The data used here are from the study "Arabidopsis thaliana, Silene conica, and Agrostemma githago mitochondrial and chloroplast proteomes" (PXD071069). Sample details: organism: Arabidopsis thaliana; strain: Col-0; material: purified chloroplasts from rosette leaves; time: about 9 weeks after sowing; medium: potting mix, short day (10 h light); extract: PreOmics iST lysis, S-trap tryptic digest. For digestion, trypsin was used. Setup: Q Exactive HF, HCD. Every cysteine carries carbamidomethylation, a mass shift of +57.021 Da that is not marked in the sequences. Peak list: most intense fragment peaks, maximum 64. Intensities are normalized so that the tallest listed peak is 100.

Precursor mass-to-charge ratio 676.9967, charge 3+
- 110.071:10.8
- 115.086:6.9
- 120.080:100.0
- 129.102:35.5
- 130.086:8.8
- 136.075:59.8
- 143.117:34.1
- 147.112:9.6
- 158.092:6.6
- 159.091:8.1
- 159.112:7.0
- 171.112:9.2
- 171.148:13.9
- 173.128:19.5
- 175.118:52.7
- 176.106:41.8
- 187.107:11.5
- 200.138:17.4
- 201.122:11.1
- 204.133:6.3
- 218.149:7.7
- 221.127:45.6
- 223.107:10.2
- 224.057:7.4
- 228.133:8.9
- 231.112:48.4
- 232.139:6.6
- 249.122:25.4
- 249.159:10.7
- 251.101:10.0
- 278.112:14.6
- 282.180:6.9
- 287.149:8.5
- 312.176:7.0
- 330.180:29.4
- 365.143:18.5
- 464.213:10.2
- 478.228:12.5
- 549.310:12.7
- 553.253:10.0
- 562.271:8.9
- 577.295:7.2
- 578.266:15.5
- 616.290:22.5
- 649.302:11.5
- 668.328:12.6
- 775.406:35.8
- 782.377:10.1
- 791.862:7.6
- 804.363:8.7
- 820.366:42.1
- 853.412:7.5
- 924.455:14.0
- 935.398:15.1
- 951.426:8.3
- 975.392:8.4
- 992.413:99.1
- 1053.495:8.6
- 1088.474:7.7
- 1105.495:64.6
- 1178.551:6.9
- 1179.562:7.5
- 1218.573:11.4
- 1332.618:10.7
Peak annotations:
120.080	imm(F)
992.413	y9
1105.495	y10
136.075	imm(Y)
175.118	y1
231.112	b2-18
221.127	a2
820.366	y7
143.117	int(LG-28)
330.180	b3-18
249.122	b2
173.128	int(TV-28)
365.143	int(SYN)
200.138	int(NI-28)
935.398	y8
278.112	int(YN)
478.228	int(SYNI)
649.302	y5
187.107	int(VS)
1218.573	y11
201.122	int(TV)
110.071	imm(H)
1332.618	y12
464.213	int(VSYN)
223.107	int(SY-28)
251.101	int(SY)
553.253	y10(2+)
171.112	int(LG)
562.271	y4
228.133	int(NI)
975.392	y9-17
1088.474	y10-17
791.862	y14(2+)
159.112	int(VS-28)
312.176	y2
158.092	y1-17
Peptide call: FTVVSYNILGDGNSSYHR - 0.99
PTMs: none
Formula: C90H133N25O29
Intensity explained: 71%
Cleavages seen: 12 of 17